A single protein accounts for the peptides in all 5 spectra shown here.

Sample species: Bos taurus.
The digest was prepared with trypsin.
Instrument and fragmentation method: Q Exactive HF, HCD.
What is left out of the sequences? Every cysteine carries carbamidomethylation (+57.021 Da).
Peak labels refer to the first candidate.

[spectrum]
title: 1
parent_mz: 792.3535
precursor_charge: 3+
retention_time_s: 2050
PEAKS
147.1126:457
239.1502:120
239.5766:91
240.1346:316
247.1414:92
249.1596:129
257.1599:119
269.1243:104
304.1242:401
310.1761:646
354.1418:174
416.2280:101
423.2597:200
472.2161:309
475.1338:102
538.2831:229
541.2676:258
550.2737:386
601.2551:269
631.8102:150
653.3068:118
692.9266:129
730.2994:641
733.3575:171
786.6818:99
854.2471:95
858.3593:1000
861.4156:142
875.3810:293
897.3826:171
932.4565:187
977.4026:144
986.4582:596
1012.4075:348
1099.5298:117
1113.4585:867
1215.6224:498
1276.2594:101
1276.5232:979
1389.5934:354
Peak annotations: 147.1126: y1+; 310.1761: y2+; 423.2597: y3+; 538.2831: y4+; 653.3068: y5+; 897.3826: y7+; 1012.4075: y8+; 1113.4585: y9+; 1276.5232: y10+; 1389.5934: y11+; 472.2161: b4+; 601.2551: b5+; 730.2994: b6+; 858.3593: b7+; 986.4582: b8+; 1099.5298: b9+; 550.2737: b9++; 631.8102: b10++; 269.1243: b2-NH3+; 541.2676: b9-H2O++; 786.6818: p-NH3+++; 257.1599: internal-QK; 475.1338: internal-DDED
Peptide candidates:
1. ERADEEQKLYTDDEDDIYK: 99%

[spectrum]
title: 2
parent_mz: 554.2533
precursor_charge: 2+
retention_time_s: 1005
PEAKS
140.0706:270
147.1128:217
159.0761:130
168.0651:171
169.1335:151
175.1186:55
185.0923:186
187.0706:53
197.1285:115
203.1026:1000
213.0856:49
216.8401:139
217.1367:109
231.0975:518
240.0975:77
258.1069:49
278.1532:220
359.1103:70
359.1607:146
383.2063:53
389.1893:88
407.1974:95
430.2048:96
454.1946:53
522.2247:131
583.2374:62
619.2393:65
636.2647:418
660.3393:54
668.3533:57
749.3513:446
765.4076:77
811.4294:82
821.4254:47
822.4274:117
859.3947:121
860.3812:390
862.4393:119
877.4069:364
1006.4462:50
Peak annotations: 147.1128: y1+; 278.1532: y2+; 407.1974: y3+; 522.2247: y4+; 636.2647: y5+; 749.3513: y6+; 877.4069: y7+; 1006.4462: y8+; 231.0975: b2+; 359.1607: b3+; 389.1893: y3-H2O+; 619.2393: y5-NH3+; 859.3947: y7-H2O+; 860.3812: y7-NH3+; 430.2048: y7-H2O++; 213.0856: b2-H2O+; 203.1026: a2+; 240.0975: internal-EQ-H2O; 258.1069: internal-EQ
Peptide candidates:
1. TEQINDEMK: 99%

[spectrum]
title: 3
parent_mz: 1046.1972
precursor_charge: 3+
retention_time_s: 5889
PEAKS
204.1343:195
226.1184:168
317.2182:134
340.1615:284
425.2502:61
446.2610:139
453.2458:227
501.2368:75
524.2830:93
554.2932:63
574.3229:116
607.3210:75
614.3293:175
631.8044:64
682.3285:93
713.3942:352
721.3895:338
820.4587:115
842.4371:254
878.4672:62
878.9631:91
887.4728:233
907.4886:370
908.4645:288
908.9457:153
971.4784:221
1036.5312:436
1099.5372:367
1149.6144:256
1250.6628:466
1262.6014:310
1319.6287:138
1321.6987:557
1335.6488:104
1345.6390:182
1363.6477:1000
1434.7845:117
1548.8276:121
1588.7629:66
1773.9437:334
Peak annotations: 204.1343: y2+; 317.2182: y3+; 446.2610: y4+; 574.3229: y5+; 721.3895: y6+; 820.4587: y7+; 907.4886: y8+; 1036.5312: y9+; 1149.6144: y10+; 1250.6628: y11+; 1321.6987: y12+; 1434.7845: y13+; 1548.8276: y14+; 1773.9437: y16+; 887.4728: y16++; 501.2368: b4+; 614.3293: b5+; 713.3942: b6+; 842.4371: b7+; 971.4784: b8+; 1099.5372: b9+; 1262.6014: b10+; 631.8044: b10++; 1363.6477: b11+; 682.3285: b11++; 1588.7629: b13+; 878.4672: y16-H2O++; 878.9631: y16-NH3++; 1345.6390: b11-H2O+; 1335.6488: a11+; 226.1184: internal-PQ; 340.1615: internal-PQN; 453.2458: internal-PQNL; 524.2830: internal-PQNLA
Peptide candidates:
1. RTNEIVEEQYTPQNLATLESVFQELGK: 99%

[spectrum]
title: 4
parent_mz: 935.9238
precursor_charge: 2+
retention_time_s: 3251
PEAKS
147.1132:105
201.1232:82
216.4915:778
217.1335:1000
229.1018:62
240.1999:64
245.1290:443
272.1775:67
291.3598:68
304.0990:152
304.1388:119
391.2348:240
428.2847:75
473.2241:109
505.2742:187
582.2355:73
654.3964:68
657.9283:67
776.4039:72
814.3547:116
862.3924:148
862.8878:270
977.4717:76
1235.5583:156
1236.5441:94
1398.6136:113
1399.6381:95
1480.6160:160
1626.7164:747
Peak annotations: 147.1132: y1+; 391.2348: y3+; 505.2742: y4+; 776.4039: y6+; 977.4717: y8+; 1235.5583: y10+; 1398.6136: y11+; 1626.7164: y13+; 862.3924: y14++; 245.1290: b2+; 473.2241: b4+; 1480.6160: b12+; 862.8878: b14++; 217.1335: a2+; 229.1018: internal-PM
Peptide candidates:
1. FPPMYEENSRDNPFK: 99%

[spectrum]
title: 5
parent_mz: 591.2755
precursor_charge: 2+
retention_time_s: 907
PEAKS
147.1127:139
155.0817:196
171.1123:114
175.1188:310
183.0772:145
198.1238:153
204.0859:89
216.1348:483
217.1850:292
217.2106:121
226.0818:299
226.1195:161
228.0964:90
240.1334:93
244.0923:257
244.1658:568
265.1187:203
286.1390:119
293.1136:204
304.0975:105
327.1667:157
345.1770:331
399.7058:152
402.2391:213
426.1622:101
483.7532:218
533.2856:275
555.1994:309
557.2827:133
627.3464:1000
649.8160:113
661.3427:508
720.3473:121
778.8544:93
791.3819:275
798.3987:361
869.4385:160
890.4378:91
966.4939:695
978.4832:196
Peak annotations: 147.1127: y1+; 244.1658: y2+; 402.2391: y4+; 627.3464: y6+; 183.0772: b2+; 426.1622: b4+; 555.1994: b5+; 155.0817: a2+
Peptide candidates:
1. [Gln->pyro-Glu]-QAENEPQSAPK: 99%
Likely co-fragmented peptide: SKEESSGTPAHQMNLR/3 at m/z 591.28, with 175.1188: y1+; 216.1348: b2+; 345.1770: b3+; 533.2856: y4+; 661.3427: y5+; 798.3987: y6+; 869.4385: y7+; 966.4939: y8+

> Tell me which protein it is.
Secretogranin-2 (SCG2, P20616).

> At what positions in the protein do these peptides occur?
QAENEPQSAPK (119-129), FPPMYEENSRDNPFK (165-179), RTNEIVEEQYTPQNLATLESVFQELGK (180-206), ERADEEQKLYTDDEDDIYK (216-234), TEQINDEMK (274-282).

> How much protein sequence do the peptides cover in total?
covered=81; length=613 residues; coverage=13%